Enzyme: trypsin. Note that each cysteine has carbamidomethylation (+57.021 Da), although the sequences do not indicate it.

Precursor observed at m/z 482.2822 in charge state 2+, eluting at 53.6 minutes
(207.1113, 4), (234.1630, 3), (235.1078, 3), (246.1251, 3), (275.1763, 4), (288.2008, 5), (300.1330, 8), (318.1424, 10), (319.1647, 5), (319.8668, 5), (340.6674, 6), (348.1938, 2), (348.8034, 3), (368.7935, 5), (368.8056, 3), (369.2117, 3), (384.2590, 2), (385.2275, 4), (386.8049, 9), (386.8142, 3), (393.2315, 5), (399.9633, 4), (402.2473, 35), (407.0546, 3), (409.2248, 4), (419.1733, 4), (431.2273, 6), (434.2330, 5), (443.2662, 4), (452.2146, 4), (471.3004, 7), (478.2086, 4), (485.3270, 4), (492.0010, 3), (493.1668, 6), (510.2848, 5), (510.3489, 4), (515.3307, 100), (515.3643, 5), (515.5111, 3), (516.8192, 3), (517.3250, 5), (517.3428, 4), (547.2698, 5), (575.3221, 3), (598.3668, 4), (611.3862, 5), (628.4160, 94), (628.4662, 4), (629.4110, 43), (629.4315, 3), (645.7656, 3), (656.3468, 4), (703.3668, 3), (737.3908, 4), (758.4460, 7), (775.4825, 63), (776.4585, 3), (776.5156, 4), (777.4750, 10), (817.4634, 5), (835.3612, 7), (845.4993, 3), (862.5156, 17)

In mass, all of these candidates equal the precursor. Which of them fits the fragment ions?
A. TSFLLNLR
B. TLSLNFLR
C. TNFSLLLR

Option A, TSFLLNLR. Count the b and y ions that match: 6 for A, 2 for B and 2 for C.

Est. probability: 99%
Labelled peaks:
- 515.33: y4
- 628.42: y5
- 775.48: y6
- 402.25: y3
- 862.52: y7
- 318.14: b3-H2O
- 431.23: b4-H2O
- 611.39: y5-NH3
- 288.20: y2
- 207.11: int SF-CO
- 235.11: int SF
- 348.19: int SFL